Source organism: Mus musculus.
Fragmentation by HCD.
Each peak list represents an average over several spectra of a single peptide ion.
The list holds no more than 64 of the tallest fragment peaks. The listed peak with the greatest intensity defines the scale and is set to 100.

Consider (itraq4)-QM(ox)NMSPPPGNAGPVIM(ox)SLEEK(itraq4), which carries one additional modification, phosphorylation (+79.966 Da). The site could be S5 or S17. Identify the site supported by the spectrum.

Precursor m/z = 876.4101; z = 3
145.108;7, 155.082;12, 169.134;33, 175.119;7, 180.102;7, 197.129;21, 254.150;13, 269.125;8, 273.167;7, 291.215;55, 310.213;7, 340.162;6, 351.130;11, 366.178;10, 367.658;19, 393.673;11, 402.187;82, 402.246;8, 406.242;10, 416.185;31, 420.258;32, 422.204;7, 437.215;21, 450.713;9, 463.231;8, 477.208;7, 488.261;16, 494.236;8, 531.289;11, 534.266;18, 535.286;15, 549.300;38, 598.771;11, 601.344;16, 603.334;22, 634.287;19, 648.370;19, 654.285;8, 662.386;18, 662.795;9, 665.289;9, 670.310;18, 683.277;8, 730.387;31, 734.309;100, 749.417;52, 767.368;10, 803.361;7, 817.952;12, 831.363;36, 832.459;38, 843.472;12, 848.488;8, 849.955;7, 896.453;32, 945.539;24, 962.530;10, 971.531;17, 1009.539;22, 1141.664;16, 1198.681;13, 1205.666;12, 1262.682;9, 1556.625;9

The site is S5, that is, (itraq4)-QM(ox)NMS(ph)PPPGNAGPVIM(ox)SLEEK(itraq4). With the modification on S5 there is a fit to y9(2+) at 603.334, y5 at 749.417 and y6 at 896.453; with it on S17 there is not.

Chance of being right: 90%
Lower-ranked matches: (itraq4)-QMNM(ox)S(ph)PPPGNAGPVIM(ox)SLEEK(itraq4), probability 10%
Interpreted peaks under the best match:
291.215	y1 +K(itraq4)
420.258	y2 +E
549.300	y3 +E
662.386	y4 +L
749.417	y5 +S
896.453	y6 +M(ox)
1009.539	y7 +I
1205.666	y9 +PV
603.334	y9(2+)
1262.682	y10 +G
849.955	y15(2+)
273.167	b1 +(itraq4)-Q
665.289	b4 +M(ox)NM
402.246	y2-H2O
531.289	y3-H2O
832.459	y6-CH4SO
945.539	y7-CH4SO
1141.664	y9-CH4SO
1198.681	y10-CH4SO
817.952	y15-CH4SO(2+)
734.309	b5-H3PO4
831.363	b6-H3PO4
155.082	int. PG
169.134	int. PV-CO
197.129	int. PV
254.150	int. GPV
269.125	int. PGN
310.213	int. PVI
340.162	int. PGNA
366.178	int. PPGN
437.215	int. PPGNA
463.231	int. PPPGN
477.208	int. M(ox)SLE
494.236	int. PPGNAG
534.266	int. PPPGNA
145.108	whole tag